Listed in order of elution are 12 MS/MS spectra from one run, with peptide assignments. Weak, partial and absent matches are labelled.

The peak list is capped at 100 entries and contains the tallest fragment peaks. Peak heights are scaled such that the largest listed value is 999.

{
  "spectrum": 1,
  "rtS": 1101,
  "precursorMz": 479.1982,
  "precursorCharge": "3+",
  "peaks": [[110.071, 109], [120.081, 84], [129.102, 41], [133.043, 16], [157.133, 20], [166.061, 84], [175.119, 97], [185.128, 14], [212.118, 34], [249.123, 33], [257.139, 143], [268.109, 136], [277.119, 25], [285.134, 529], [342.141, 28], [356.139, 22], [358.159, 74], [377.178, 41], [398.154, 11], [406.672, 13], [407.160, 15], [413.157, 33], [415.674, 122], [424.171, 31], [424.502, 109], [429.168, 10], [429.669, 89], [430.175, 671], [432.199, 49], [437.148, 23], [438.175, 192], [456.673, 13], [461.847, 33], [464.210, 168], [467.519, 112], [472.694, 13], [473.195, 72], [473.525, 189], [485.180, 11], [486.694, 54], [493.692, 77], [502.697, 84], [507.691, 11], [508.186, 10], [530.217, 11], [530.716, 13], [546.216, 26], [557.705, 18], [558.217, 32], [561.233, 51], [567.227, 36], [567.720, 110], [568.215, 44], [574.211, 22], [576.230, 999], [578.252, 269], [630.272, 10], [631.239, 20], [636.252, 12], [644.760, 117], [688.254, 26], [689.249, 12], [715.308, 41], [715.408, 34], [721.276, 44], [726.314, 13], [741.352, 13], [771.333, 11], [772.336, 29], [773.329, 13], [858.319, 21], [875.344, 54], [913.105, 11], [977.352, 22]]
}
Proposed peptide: FHFEC[Carbamidomethyl]HNSSDR (99%)
Mods: carbamidomethylation on C5
Backbone bonds with an ion: 9 of 10
Annotation:
175.119 y1
377.178 y3
464.210 y4
578.252 y5
715.308 y6
358.159 y6++
875.344 y7
438.175 y7++
502.697 y8++
576.230 y9++
644.760 y10++
430.175 y10+++
285.134 b2
432.199 b3
721.276 b5
429.669 b6++
486.694 b7++
631.239 b10++
429.168 y7-H2O++
493.692 y8-H2O++
567.227 y9-H2O++
567.720 y9-NH3++
636.252 y10-NH3++
257.139 a2
473.195 precursor-H2O+++
473.525 precursor-NH3+++
249.123 FE-CO internal
277.119 FE internal
437.148 FEC[Carbamidomethyl] internal
574.211 HFEC[Carbamidomethyl] internal
110.071 imm(H)
120.081 imm(F)
133.043 imm(C(cam))

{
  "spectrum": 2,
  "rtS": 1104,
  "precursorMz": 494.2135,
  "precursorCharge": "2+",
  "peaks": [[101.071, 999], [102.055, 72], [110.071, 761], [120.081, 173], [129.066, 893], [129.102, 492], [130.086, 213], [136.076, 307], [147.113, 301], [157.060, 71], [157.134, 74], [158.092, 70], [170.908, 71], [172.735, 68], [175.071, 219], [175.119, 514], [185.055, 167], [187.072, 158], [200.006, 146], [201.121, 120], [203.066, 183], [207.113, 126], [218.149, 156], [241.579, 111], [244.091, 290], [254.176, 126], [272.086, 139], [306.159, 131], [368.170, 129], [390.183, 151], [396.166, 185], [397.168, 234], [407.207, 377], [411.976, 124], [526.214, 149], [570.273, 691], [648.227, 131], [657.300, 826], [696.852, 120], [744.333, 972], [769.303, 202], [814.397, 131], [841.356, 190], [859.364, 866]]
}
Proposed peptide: GADSSYTMR (99%)
Mods: none
Backbone bonds with an ion: 7 of 8
Annotation:
175.119 y1
306.159 y2
407.207 y3
570.273 y4
657.300 y5
744.333 y6
859.364 y7
129.066 b2
244.091 b3
158.092 y1-NH3
390.183 y3-NH3
841.356 y7-H2O
101.071 a2
157.060 SS-H2O internal
175.071 SS internal
185.055 DS-H2O internal
187.072 AD internal
203.066 DS internal
136.076 imm(Y)

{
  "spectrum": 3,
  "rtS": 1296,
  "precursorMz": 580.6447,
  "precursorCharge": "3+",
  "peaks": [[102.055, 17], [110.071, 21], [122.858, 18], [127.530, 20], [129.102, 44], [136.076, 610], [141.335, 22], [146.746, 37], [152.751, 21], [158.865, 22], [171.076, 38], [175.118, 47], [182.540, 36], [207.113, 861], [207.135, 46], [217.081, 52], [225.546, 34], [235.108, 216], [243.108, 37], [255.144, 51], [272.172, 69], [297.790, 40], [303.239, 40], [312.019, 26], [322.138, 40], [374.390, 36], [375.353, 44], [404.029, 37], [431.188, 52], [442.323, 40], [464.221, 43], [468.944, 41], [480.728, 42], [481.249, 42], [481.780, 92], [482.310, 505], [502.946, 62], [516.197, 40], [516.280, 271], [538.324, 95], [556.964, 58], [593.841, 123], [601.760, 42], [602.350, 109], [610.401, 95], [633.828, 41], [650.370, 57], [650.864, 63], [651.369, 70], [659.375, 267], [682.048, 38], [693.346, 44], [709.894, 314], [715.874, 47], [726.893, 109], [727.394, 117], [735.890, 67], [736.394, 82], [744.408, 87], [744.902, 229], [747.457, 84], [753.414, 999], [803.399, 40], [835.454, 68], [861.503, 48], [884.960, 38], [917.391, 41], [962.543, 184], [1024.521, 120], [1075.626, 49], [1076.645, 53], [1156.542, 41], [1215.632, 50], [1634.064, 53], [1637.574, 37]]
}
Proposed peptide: AYSTNQITNHKPLPR (99%)
Mods: none
Backbone bonds with an ion: 13 of 14
Annotation:
175.118 y1
272.172 y2
482.310 y4
610.401 y5
747.457 y6
861.503 y7
962.543 y8
481.780 y8++
1075.626 y9
538.324 y9++
602.350 y10++
659.375 y11++
709.894 y12++
753.414 y13++
556.964 y14+++
235.108 b2
322.138 b3
255.144 y2-NH3
593.841 y10-NH3++
650.370 y11-H2O++
650.864 y11-NH3++
744.408 y13-H2O++
744.902 y13-NH3++
207.113 a2
243.108 NQ internal
431.188 STNQ internal
481.249 TNHK internal
110.071 imm(H)
136.076 imm(Y)
651.369 y11-NH3++ isotope

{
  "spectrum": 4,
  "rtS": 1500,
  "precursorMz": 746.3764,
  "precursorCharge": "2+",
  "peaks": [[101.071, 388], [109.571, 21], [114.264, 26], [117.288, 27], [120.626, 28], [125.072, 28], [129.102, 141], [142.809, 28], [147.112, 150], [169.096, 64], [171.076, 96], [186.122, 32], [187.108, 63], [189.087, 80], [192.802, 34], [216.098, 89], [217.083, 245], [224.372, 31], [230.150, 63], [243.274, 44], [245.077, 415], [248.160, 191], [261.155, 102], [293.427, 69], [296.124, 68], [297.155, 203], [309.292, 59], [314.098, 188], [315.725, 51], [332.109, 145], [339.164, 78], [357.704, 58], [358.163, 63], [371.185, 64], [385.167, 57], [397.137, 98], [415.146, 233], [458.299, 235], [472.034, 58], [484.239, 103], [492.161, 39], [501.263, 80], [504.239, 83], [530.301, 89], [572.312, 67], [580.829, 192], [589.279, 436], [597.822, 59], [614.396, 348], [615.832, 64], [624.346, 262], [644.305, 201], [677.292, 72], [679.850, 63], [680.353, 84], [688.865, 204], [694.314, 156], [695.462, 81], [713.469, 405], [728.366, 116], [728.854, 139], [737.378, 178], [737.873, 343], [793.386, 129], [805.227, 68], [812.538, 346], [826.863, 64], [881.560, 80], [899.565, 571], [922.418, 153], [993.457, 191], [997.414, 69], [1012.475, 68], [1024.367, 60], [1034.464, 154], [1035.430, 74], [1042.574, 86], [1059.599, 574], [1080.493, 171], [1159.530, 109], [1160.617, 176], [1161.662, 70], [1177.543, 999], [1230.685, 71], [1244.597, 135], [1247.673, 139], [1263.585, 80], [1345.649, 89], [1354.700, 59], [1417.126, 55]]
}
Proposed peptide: DESTC[Carbamidomethyl]SVVRPLTK (99%)
Mods: carbamidomethylation on C5
Backbone bonds with an ion: 11 of 12
Annotation:
147.112 y1
248.160 y2
458.299 y4
614.396 y5
713.469 y6
812.538 y7
899.565 y8
1059.599 y9
530.301 y9++
580.829 y10++
1247.673 y11
624.346 y11++
688.865 y12++
245.077 b2
332.109 b3
1034.464 b9
1244.597 b11
1345.649 b12
129.102 y1-H2O
230.150 y2-H2O
695.462 y6-H2O
881.560 y8-H2O
1042.574 y9-NH3
572.312 y10-NH3++
615.832 y11-NH3++
679.850 y12-H2O++
680.353 y12-NH3++
314.098 b3-H2O
415.146 b4-H2O
217.083 a2
737.378 precursor-H2O++
737.873 precursor-NH3++
169.096 SV-H2O internal
171.076 ST-H2O internal
187.108 SV internal
189.087 ST internal

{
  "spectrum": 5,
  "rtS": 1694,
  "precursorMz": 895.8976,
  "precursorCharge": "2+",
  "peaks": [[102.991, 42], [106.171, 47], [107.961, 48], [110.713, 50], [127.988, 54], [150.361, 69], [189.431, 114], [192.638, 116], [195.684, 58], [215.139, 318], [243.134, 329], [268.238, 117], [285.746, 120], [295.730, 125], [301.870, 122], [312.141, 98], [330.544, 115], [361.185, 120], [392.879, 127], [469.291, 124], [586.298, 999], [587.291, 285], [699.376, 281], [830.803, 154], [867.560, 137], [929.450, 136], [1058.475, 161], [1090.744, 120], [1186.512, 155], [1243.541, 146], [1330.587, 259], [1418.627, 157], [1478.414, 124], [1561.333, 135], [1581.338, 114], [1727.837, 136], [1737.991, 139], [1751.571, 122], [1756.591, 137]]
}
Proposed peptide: EIMSSGGAEDDIPQGER (99%)
Mods: none
Backbone bonds with an ion: 9 of 16
Annotation:
361.185 y3
586.298 y5
699.376 y6
929.450 y8
1058.475 y9
1186.512 y11
1243.541 y12
1330.587 y13
243.134 b2
215.139 a2

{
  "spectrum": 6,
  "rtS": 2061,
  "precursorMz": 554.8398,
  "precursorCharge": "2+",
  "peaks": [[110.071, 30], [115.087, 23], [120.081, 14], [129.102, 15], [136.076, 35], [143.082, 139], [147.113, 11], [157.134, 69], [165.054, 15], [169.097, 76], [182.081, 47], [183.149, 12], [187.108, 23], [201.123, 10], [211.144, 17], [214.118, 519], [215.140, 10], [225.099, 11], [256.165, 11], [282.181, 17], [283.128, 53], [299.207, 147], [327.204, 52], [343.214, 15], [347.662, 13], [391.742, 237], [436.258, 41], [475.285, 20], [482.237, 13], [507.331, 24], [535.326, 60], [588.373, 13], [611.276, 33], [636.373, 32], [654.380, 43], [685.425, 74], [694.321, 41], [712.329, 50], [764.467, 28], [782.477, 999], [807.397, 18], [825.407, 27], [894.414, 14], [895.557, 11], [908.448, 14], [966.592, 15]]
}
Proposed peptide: AAAIPPIQVTK (99%)
Mods: none
Backbone bonds with an ion: 7 of 10
Annotation:
147.113 y1
475.285 y4
588.373 y5
685.425 y6
343.214 y6++
782.477 y7
391.742 y7++
895.557 y8
966.592 y9
143.082 b2
214.118 b3
327.204 b4
129.102 y1-H2O
764.467 y7-H2O
115.087 a2
299.207 a4
183.149 IP-CO internal
201.123 VT internal
211.144 IP internal
256.165 AAI internal
282.181 AIP internal
436.258 PPIQ internal
535.326 PPIQV internal
636.373 PPIQVT internal

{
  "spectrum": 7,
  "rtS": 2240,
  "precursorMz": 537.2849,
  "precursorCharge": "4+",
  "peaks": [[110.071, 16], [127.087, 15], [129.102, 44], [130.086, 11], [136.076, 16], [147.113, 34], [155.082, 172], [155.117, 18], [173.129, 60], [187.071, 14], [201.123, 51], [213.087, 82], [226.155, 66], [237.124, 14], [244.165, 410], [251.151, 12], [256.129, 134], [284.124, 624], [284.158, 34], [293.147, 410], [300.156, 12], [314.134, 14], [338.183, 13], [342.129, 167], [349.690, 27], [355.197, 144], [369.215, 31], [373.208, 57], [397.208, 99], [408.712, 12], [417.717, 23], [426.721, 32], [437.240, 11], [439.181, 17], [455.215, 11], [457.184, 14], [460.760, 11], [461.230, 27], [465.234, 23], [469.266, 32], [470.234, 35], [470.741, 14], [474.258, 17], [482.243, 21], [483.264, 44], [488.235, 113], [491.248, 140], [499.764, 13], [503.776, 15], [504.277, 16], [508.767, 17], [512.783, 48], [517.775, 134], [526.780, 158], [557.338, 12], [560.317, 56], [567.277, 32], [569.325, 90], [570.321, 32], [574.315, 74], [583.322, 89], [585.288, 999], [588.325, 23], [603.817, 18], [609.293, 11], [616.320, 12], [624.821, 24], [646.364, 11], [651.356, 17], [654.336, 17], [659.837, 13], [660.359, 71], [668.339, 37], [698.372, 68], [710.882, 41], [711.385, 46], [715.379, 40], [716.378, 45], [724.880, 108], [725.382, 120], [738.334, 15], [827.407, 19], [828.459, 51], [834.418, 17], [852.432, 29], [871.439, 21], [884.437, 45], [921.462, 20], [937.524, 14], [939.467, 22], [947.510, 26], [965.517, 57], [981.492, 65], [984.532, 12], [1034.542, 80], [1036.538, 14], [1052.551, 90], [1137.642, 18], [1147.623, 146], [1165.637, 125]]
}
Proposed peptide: ISTYLHLHSIPGELPDEPK (99%)
Mods: none
Backbone bonds with an ion: 15 of 18
Annotation:
147.113 y1
244.165 y2
373.208 y3
488.235 y4
585.288 y5
293.147 y5++
698.372 y6
349.690 y6++
827.407 y7
884.437 y8
981.492 y9
491.248 y9++
659.837 y12++
716.378 y13++
201.123 b2
465.234 b4
715.379 b6
828.459 b7
965.517 b8
483.264 b8++
1052.551 b9
526.780 b9++
1165.637 b10
583.322 b10++
660.359 b12++
724.880 b13++
129.102 y1-H2O
130.086 y1-NH3
226.155 y2-H2O
355.197 y3-H2O
567.277 y5-H2O
482.243 y9-H2O++
284.158 b3-H2O
947.510 b8-H2O
474.258 b8-H2O++
1034.542 b9-H2O
517.775 b9-H2O++
1147.623 b10-H2O
574.315 b10-H2O++
651.356 b12-H2O++
173.129 a2
437.240 a4
937.524 a8
1137.642 a10
127.087 PG-CO internal
155.082 PG internal
187.071 GE internal
213.087 PD internal
251.151 LH internal
284.124 PGE internal
300.156 GEL internal
338.183 LHS internal
342.129 PDE internal
397.208 IPGE internal
439.181 PDEP internal
455.215 ELPD internal
110.071 imm(H)
136.076 imm(Y)
725.382 b13++ isotope

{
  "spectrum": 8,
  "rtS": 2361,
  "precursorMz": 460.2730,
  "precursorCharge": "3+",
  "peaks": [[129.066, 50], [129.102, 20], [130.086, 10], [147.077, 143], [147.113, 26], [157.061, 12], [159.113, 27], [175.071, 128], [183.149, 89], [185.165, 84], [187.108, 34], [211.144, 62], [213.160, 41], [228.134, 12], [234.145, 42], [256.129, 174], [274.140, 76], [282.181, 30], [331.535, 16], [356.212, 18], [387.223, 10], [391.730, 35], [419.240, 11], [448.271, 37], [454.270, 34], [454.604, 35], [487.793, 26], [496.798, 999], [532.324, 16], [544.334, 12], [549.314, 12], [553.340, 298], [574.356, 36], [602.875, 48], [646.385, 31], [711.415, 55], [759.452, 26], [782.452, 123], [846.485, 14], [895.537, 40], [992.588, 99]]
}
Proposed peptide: SSVLPIAHLNISK (99%)
Mods: none
Backbone bonds with an ion: 10 of 12
Annotation:
147.113 y1
234.145 y2
574.356 y5
711.415 y6
356.212 y6++
782.452 y7
391.730 y7++
895.537 y8
448.271 y8++
992.588 y9
496.798 y9++
553.340 y10++
602.875 y11++
646.385 y12++
175.071 b2
274.140 b3
387.223 b4
129.102 y1-H2O
130.086 y1-NH3
487.793 y9-H2O++
544.334 y10-H2O++
157.061 b2-H2O
256.129 b3-H2O
147.077 a2
454.270 precursor-H2O+++
159.113 SV-CO internal
183.149 LP-CO internal
185.165 VL-CO internal
187.108 SV internal
211.144 LP internal
213.160 VL internal
228.134 LN internal
282.181 PIA internal
419.240 PIAH internal
532.324 PIAHL internal
454.604 precursor-H2O+++ isotope

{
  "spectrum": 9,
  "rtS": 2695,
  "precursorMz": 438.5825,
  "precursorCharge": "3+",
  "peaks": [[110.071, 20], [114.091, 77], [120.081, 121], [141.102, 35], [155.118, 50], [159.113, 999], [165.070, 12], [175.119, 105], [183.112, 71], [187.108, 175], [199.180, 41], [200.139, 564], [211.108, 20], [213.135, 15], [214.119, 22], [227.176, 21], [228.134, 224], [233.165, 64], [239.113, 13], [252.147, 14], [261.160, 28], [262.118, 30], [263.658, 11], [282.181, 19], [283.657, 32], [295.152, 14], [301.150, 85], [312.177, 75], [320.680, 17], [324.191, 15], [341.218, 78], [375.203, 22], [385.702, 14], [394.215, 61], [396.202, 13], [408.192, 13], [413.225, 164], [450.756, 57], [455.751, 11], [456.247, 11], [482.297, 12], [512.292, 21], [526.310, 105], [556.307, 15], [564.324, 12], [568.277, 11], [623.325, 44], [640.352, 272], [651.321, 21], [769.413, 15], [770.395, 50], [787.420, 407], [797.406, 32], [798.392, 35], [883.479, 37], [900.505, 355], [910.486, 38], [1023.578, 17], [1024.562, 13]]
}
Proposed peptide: SVNILFNLTHR (99%)
Mods: none
Backbone bonds with an ion: 9 of 10
Annotation:
175.119 y1
312.177 y2
413.225 y3
526.310 y4
263.658 y4++
640.352 y5
320.680 y5++
787.420 y6
394.215 y6++
900.505 y7
450.756 y7++
564.324 y9++
187.108 b2
301.150 b3
295.152 y2-NH3
396.202 y3-NH3
623.325 y5-NH3
769.413 y6-H2O
770.395 y6-NH3
385.702 y6-NH3++
883.479 y7-NH3
159.113 a2
199.180 IL-CO internal
200.139 NI-CO internal
214.119 VN internal
227.176 IL internal
228.134 NI internal
233.165 LF-CO internal
239.113 TH internal
261.160 LF internal
262.118 FN internal
341.218 NIL internal
375.203 LFN internal
110.071 imm(H)
120.081 imm(F)

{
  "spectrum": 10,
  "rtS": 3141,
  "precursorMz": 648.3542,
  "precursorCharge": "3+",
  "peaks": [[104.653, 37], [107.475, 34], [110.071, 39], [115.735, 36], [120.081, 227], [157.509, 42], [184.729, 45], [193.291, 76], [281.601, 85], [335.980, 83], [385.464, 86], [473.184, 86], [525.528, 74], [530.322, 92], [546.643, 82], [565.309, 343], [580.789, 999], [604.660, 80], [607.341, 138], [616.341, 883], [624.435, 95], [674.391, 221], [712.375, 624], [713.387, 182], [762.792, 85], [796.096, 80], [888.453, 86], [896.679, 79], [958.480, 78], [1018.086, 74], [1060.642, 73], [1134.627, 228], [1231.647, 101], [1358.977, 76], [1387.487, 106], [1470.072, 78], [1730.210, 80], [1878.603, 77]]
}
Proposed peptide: HSGGLIFPPSYIPIVMSK (60%); or none of these (40%)
Annotation:
674.391 y6
1134.627 y10
616.341 y11++
565.309 b6
712.375 b7
607.341 y11-H2O++
110.071 imm(H)
120.081 imm(F)

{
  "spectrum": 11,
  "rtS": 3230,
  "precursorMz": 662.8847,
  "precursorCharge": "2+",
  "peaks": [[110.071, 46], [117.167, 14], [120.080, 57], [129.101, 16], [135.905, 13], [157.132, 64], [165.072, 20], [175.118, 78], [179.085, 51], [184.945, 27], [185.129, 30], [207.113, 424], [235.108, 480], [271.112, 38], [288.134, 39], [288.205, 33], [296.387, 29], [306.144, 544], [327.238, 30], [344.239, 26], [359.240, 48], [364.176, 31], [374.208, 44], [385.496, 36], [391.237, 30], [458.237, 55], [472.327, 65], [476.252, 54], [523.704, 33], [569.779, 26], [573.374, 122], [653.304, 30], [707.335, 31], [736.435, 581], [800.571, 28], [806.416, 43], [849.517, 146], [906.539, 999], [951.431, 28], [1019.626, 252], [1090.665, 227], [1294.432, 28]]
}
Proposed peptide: SFALGIYTLAIR (99%)
Mods: none
Backbone bonds with an ion: 10 of 11
Annotation:
175.118 y1
288.205 y2
359.240 y3
472.327 y4
573.374 y5
736.435 y6
849.517 y7
906.539 y8
1019.626 y9
1090.665 y10
235.108 b2
306.144 b3
476.252 b5
288.134 b3-H2O
458.237 b5-H2O
207.113 a2
157.132 AL-CO internal
185.129 AL internal
120.080 imm(F)

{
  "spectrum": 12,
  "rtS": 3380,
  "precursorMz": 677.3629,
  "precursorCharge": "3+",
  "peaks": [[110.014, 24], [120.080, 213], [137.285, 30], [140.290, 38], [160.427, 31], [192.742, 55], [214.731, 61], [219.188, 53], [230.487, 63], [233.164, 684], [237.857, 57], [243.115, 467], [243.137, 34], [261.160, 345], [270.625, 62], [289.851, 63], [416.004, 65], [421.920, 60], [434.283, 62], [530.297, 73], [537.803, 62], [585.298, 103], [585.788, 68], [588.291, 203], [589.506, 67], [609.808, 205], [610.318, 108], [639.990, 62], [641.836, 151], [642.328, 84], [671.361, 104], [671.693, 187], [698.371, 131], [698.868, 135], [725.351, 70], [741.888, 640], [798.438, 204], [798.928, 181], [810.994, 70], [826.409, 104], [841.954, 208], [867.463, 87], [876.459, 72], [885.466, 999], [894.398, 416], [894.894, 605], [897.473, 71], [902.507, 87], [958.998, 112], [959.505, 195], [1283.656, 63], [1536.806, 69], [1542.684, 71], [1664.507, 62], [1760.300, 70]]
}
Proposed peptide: LFSSLSIITELTHPANMR (99%)
Mods: none
Backbone bonds with an ion: 11 of 17
Annotation:
588.291 y5
725.351 y6
826.409 y7
585.298 y10++
641.836 y11++
698.371 y12++
741.888 y13++
798.438 y14++
841.954 y15++
885.466 y16++
958.998 y17++
261.160 b2
876.459 y16-H2O++
530.297 b5-H2O
233.164 a2
671.361 precursor-H2O+++
671.693 precursor-NH3+++
243.137 EL internal
120.080 imm(F)
698.868 y12++ isotope
959.505 y17++ isotope

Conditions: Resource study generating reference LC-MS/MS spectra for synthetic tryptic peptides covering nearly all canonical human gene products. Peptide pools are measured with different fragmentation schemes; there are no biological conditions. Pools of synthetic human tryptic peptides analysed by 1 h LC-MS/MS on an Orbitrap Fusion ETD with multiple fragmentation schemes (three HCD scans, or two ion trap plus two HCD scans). Experimental condition: run type: standard. Fragmentation method: HCD. These are synthetic peptides, not a digest.